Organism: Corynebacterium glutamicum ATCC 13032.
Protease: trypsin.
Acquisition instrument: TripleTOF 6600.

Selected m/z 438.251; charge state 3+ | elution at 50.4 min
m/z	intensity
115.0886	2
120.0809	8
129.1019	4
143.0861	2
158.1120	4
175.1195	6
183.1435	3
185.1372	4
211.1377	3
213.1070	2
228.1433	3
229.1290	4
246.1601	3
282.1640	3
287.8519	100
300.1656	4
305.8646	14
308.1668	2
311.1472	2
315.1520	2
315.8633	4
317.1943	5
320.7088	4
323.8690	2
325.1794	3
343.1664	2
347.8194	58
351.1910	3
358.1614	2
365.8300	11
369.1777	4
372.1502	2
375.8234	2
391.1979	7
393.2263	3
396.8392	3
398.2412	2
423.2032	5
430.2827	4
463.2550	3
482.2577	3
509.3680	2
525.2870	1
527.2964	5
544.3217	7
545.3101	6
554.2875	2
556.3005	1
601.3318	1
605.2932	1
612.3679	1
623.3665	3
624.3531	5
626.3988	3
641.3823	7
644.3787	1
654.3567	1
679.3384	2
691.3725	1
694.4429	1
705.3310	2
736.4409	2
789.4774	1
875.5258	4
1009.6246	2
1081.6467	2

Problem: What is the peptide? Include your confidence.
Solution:
- FKDPLAPNLAAR, probability 99%

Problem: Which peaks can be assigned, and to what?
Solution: imm. F 120.0809 | y6 641.3823 | y5 544.3217 | b3 391.1979 | y1 175.1195 | y5-NH3 527.2964 | y3 317.1943 | y6-NH3 624.3531 | y4 430.2827 | y2-NH3 229.1290 | y3-NH3 300.1656 | y2 246.1601 | b6-H2O 654.3567 | b10-H2O 2+ 525.2870 | b5 601.3318

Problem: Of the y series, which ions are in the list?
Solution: y1, y2, y3, y4, y5 and y6.

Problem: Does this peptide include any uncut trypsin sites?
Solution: 1 skipped, after K2.

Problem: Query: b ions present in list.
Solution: b3 and b5.